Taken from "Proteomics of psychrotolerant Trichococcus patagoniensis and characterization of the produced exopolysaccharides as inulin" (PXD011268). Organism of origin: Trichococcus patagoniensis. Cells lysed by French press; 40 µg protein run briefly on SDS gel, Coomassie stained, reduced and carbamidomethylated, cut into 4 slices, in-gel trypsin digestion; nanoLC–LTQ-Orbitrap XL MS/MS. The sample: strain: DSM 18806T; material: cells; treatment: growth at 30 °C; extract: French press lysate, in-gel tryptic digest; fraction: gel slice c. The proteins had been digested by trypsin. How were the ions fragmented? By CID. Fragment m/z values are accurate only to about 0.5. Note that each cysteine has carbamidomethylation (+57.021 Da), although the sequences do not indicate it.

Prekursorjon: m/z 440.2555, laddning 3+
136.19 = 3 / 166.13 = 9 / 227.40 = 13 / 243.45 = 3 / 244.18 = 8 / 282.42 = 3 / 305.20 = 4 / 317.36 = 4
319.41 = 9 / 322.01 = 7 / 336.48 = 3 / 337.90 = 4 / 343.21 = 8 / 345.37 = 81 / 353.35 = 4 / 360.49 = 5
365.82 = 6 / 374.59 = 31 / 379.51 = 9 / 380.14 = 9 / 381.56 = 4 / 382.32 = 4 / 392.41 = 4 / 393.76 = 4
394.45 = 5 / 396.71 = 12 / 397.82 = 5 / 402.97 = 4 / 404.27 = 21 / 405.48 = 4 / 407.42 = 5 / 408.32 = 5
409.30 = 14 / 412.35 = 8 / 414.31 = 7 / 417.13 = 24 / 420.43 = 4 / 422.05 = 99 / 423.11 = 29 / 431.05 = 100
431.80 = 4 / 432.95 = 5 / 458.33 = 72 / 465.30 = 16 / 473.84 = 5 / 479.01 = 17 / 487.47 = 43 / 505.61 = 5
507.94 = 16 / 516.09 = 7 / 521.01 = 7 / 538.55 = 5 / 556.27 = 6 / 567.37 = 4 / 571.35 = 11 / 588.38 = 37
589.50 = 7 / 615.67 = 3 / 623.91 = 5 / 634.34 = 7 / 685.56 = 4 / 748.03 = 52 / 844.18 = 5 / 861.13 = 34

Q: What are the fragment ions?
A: 345.37 is y3, 458.33 is y4, 571.35 is y5, 343.21 is y6^2+, 634.34 is b5, 374.59 is b6^2+, 431.05 is b7^2+, 487.47 is b8^2+, 479.01 is b8-H2O^2+

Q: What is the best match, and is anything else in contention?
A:
1. NKYDINIIGLR - confident

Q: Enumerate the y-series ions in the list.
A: y3, y4, y5 and y6.

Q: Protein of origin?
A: Trk system potassium uptake protein TrkA (C8U37_11844, A0A2T5IEH2), residues 170 to 180.